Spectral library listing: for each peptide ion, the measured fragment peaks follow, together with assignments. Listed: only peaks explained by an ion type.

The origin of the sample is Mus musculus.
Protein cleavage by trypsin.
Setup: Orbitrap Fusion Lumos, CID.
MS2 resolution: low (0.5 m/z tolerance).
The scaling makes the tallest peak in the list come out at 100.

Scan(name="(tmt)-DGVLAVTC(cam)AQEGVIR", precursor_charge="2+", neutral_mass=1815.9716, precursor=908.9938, mz_values=[345.23, 374.26, 402.28, 444.27, 473.28, 501.26, 502.09, 573.32, 586.38, 614.38, 615.20, 657.35, 684.29, 685.34, 686.22, 701.36, 772.30, 784.36, 785.40, 867.40, 885.56, 900.04, 932.38, 1027.44, 1033.56, 1045.46, 1116.61, 1132.55, 1133.58, 1203.78, 1244.73, 1316.68, 1317.66, 1373.69, 1374.53, 1415.83, 1430.72, 1472.87, 1473.93, 1529.88], intensity_values=[29, 5, 32, 35, 41, 75, 5, 8, 10, 66, 3, 6, 4, 94, 7, 8, 16, 71, 3, 6, 27, 54, 19, 5, 96, 10, 17, 70, 8, 100, 17, 86, 21, 33, 7, 11, 9, 60, 12, 15], annotation=["b1", "a2", "b2", "y4", "a3", "b3", "b3 13C", "y5", "a4", "b4", "b4 13C", "a5", "y6-NH3", "b5", "b5 13C", "y6", "y7", "b6", "b6 13C", "b7-H2O", "b7", "prec-H2O^2", "y8", "b8-H2O", "y9", "b8", "b9", "y10", "y10 13C", "y11", "b10", "y12", "y12 13C", "b11", "b11 13C", "y13", "b12", "y14", "y14 13C", "b13"])
Confidence: 0.99

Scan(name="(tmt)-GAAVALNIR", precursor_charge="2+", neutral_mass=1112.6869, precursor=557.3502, mz_values=[174.99, 287.08, 358.30, 385.25, 402.26, 429.29, 515.43, 528.37, 548.59, 586.40, 599.31, 685.38, 712.40, 756.38, 826.38, 939.40], intensity_values=[16, 11, 16, 11, 10, 33, 15, 44, 100, 13, 62, 14, 36, 18, 57, 21], annotation=["y1", "b1", "b2", "y3-NH3", "y3", "b3", "y4", "b4", "prec-H2O^2", "y5", "b5", "y6", "b6", "y7", "b7", "b8"])
Confidence: 0.99

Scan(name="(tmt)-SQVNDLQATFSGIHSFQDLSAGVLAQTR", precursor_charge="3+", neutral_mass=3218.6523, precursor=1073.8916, mz_values=[543.36, 544.26, 588.35, 744.38, 773.32, 774.37, 815.58, 864.92, 886.33, 887.39, 899.05, 902.43, 908.24, 1014.36, 1015.44, 1016.56, 1103.23, 1104.04, 1130.53, 1258.52, 1405.82, 1492.76, 1590.88, 1629.88], intensity_values=[16, 17, 27, 24, 77, 40, 76, 100, 36, 24, 23, 45, 50, 23, 92, 67, 44, 88, 26, 21, 30, 51, 30, 27], annotation=["b8^2", "b3", "y5", "y7", "b5", "b5 13C", "y15^2", "b14^2", "b6", "b6 13C", "b15-H2O^2", "y9", "b15^2", "b7", "y10", "y10 13C", "b18^2", "y21^2", "y11", "y12", "y13", "y14", "b13", "y15"])
Confidence: 0.99

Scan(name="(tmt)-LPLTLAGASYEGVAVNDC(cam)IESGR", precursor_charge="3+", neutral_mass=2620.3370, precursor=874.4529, mz_values=[319.21, 343.30, 561.16, 673.56, 702.16, 721.20, 751.72, 767.49, 768.40, 787.18, 836.77, 838.44, 839.53, 950.30, 951.34, 966.50, 967.52, 1049.32, 1050.48, 1053.57, 1120.35, 1216.71, 1276.55, 1277.50, 1345.77, 1501.86], intensity_values=[7, 8, 9, 27, 49, 11, 98, 14, 7, 100, 87, 19, 11, 54, 34, 27, 11, 30, 25, 11, 33, 7, 9, 8, 6, 5], annotation=["y3", "b1", "y5", "b11^2", "b12^2", "y6", "b13^2", "b5", "b5 13C", "b14^2", "b15^2", "b6", "b6 13C", "y8", "y8 13C", "b8", "b8 13C", "y9", "y9 13C", "b9", "y10", "b10", "y12", "y12 13C", "b11", "b13"])
Confidence: 0.99